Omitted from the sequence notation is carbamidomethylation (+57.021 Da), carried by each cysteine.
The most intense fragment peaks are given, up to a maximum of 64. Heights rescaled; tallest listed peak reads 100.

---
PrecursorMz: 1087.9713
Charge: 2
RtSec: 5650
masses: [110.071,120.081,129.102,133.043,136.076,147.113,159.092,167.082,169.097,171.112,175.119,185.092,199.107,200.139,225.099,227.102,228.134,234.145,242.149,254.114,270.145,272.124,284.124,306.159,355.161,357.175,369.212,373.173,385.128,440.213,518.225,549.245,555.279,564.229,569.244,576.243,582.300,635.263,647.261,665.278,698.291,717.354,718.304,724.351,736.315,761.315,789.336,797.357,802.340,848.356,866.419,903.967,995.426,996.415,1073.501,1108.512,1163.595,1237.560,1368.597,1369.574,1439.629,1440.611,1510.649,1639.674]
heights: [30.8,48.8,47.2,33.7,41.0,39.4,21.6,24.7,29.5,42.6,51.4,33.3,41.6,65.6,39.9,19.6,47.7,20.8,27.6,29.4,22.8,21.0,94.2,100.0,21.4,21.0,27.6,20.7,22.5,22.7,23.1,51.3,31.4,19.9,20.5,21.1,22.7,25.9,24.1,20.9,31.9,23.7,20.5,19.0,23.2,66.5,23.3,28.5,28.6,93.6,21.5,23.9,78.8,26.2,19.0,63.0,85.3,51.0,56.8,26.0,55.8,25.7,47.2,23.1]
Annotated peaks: 175.119 (y1) | 306.159 (y2) | 549.245 (y4) | 761.315 (y6) | 848.356 (y7) | 995.426 (y8) | 1108.512 (y9) | 1237.560 (y10) | 1368.597 (y11) | 1439.629 (y12) | 1510.649 (y13) | 199.107 (b2) | 373.173 (b4) | 665.278 (b6) | 736.315 (b7) | 355.161 (b4-H2O) | 518.225 (b5-H2O) | 647.261 (b6-H2O) | 718.304 (b7-H2O) | 789.336 (b8-H2O) | 171.112 (a2) | 167.082 (internal PS-H2O) | 185.092 (internal PS) | 254.114 (internal PSS-H2O) | 272.124 (internal PSS) | 564.229 (internal PSSYE) | 635.263 (internal PSSYEA) | 120.081 (Imm-F) | 136.076 (Imm-Y)
Best match: TPSSYEAAMELFSPDQDMR
Estimated probability: 0.99
Mods: none
Elemental formula: C92H139N23O34S2
Mass error: -0.7 ppm
Matched intensity: 52%
Cleavages seen: 13 of 18
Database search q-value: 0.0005
Protein: Uteroglobin (SCGB1A1, P11684)
Location: 38-56
Species: Homo sapiens
Cleavage: one end was not made by the enzyme

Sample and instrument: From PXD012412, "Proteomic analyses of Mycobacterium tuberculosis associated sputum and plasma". Species in the dataset: Mycobacterium tuberculosis and Homo sapiens. The protease used was trypsin. Spectra were acquired by HCD fragmentation; the instrument was Q Exactive.